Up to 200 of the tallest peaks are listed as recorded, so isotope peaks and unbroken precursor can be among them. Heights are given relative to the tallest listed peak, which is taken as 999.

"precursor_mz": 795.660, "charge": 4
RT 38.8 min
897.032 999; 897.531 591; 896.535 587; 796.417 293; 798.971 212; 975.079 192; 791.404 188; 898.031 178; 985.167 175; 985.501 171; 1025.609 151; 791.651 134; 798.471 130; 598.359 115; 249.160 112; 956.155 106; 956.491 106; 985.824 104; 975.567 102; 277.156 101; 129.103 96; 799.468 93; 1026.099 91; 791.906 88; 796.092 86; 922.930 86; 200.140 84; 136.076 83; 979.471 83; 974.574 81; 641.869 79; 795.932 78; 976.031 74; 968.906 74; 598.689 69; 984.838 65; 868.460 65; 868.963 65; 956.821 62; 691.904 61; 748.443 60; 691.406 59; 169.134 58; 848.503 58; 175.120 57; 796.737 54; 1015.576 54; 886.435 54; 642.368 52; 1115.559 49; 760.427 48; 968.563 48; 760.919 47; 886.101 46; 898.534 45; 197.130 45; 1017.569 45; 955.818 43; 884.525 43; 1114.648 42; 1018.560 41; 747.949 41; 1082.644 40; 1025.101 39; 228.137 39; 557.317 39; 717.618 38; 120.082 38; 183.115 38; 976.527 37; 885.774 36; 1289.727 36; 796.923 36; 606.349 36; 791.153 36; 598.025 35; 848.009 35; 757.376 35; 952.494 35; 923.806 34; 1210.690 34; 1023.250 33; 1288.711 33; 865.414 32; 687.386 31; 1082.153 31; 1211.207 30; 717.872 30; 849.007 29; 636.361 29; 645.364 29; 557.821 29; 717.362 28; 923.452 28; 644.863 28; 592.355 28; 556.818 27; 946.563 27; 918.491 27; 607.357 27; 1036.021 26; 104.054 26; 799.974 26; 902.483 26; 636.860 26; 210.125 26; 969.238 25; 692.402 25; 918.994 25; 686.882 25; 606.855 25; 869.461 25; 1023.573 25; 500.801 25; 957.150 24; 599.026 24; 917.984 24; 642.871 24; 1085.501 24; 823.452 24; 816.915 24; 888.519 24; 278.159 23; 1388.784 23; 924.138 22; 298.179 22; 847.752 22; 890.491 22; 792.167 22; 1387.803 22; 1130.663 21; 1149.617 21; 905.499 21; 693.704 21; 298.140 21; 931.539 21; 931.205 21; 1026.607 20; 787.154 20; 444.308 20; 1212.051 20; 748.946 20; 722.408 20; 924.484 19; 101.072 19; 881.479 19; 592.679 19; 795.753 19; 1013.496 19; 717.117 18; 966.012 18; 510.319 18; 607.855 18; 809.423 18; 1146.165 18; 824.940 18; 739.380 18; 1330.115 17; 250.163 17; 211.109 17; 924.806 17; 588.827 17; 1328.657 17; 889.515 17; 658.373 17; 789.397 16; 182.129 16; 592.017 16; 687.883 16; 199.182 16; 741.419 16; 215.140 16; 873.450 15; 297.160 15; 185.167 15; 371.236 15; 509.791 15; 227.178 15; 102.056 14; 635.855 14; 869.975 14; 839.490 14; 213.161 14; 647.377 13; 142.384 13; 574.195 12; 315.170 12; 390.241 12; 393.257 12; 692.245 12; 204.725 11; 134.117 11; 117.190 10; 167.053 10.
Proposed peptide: QVSPLDDEFAKDVSEFGSLDELKADIRR (confidence 90%)
Modified residues: none | Protein match: Trigger factor (tig, A0A8S0Y1G2) | Protein's organism: Acididesulfobacillus acetoxydans | Observed mass: 3178.611 Da | Residues whose order the peaks leave open: Q1-V2, D6-D12, S18-D20, E21-D25, I26-R27
Labelled peaks:
mz,ion
101.072,a1
102.056,E immonium
120.082,F immonium
175.120,y1
200.140,a2
210.125,b2-H2O
211.109,b2-NH3
228.137,b2
297.160,b3-H2O
298.140,b3-NH3
315.170,b3
444.308,y3
500.801,y8++
606.349,y10-NH3++
606.855,y10-NH3++ isotope
607.357,y10-NH3++ 2nd isotope
607.855,y10-NH3++ 3rd isotope
658.373,y11++
686.882,y12++
687.386,y12++ isotope
687.883,y12++ 2nd isotope
717.117,y25++++
717.362,y25++++ isotope
717.618,y25++++ 2nd isotope
717.872,y25++++ 3rd isotope
757.376,b14-H2O++
760.427,y13++
791.153,prec-H2O++++
791.404,prec-NH3++++
791.651,prec-NH3++++ isotope
791.906,prec-NH3++++ 2nd isotope
824.940,y14++
868.460,y15++
868.963,y15++ isotope
869.461,y15++ 2nd isotope
885.774,y23+++
886.101,y23+++ isotope
886.435,y23+++ 2nd isotope
917.984,y16++
918.491,y16++ isotope
918.994,y16++ 2nd isotope
923.452,y24+++
955.818,y25+++
956.155,y25+++ isotope
956.491,y25+++ 2nd isotope
956.821,y25+++ 3rd isotope
984.838,y26+++
985.167,y26+++ isotope
985.501,y26+++ 2nd isotope
1085.501,b10-NH3
1210.690,y10-H2O

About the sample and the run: Sample: Acididesulfobacillus acetoxydans. Recorded for this sample: strain: DSM 29876; material: cells; medium: anoxic basal medium with glycerol and yeast extract; time: mid-exponential phase; treatment: nitrate as electron acceptor (20 mM nitrate). The proteins were cleaved with trypsin. Fragmentation: HCD; instrument: Orbitrap Exploris 480.